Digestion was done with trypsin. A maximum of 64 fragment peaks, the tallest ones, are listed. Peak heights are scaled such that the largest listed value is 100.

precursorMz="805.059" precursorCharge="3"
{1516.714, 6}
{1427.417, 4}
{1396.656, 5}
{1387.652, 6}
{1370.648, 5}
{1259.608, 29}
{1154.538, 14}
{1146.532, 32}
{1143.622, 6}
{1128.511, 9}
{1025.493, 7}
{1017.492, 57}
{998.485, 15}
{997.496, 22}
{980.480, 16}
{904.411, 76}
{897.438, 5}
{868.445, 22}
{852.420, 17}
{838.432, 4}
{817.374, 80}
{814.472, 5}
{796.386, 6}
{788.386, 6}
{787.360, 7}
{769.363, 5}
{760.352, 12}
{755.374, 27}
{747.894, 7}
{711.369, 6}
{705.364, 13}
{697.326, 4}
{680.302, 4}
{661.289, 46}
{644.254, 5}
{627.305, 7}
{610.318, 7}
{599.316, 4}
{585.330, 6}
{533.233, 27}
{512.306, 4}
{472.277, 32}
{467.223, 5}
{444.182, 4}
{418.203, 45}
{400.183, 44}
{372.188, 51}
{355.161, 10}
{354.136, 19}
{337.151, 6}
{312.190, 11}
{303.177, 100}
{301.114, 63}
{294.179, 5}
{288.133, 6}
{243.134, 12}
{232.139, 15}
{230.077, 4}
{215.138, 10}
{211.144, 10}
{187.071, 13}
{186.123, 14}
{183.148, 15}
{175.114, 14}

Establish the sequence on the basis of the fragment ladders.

The uncharged mass of the precursor at m/z 805.059 (3+) is 2412.155 Da.

y series, reading in from the C-terminus, initial value water plus a proton (19.018):
y2 232.139: +213.121 = possibly G + R, or N + V
y3 303.177: +71.038 = A
y4 418.203: +115.026 = tentatively D
y5 533.233: +115.030 = D
y6 661.289: +128.056 = Q
y7 760.352: +99.063 = V
y8 817.374: +57.022 = G
y9 904.411: +87.037 = S
y10 1017.492: +113.081 = L/I
y11 1146.532: +129.040 = E
y12 1259.608: +113.076 = L/I
y14 1516.714: +257.106 = possibly A + W, or E + Q
The gap from the last y ion to the whole peptide (MH+) is 896.45, which corresponds to a gap that this step does not resolve

The b ions, taken from the N-terminus, build up from a proton (1.007):
b? 187.071: +186.064 = possibly W, or A + D, or E + G
b? 301.114: +114.043 = N
b? 400.183: +99.069 = V
b? 610.318: +210.135 = possibly L/I + P
b? 711.369: +101.051 = T
b? 897.438: +186.069 = W
b? 1154.538: +257.100 = possibly A + W, or C(+57.02) + P, or E + Q
b? 1396.656: +242.118 = possibly E + L/I, or K + N, or N + Q

So far the sequence reads [186.064]NV[210.135]TW[257.100]LELSGVQD[115.026]A[213.121], with masses in place of the unread parts. Leu and Ile weigh the same, so both are written L.

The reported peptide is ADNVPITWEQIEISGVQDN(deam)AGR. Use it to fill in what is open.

AD weighs 186.064, for the gap of 186.064.
PI weighs 210.137, for the gap of 210.135.
EQ weighs 257.101, for the gap of 257.100.
N(deam) weighs 115.027, for the gap of 115.026.
GR weighs 213.123, for the gap of 213.121.
Whole peptide: calculated 2412.156 Da, measured 2412.155.

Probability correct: 99%
Assignments: 183.148: PI-CO internal | 187.071: b2 | 211.144: PI internal | 215.138: IT internal | 230.077: DN internal | 232.139: y2 | 243.134: IE internal | 288.133: TW internal | 294.179: PIT-H2O internal | 301.114: b3 | 303.177: y3 | 312.190: PIT internal | 372.188: a4 | 400.183: b4 | 418.203: y4 | 533.233: y5 | 610.318: b6 | 644.254: y6-NH3 | 661.289: y6 | 711.369: b7 | 755.374: PITWEQ internal | 760.352: y7 | 817.374: y8 | 897.438: b8 | 904.411: y9 | 998.485: y18-H2O(2+) | 1017.492: y10 | 1128.511: y11-H2O | 1146.532: y11 | 1154.538: b10 | 1259.608: y12 | 1370.648: y13-NH3 | 1396.656: b12 | 1516.714: y14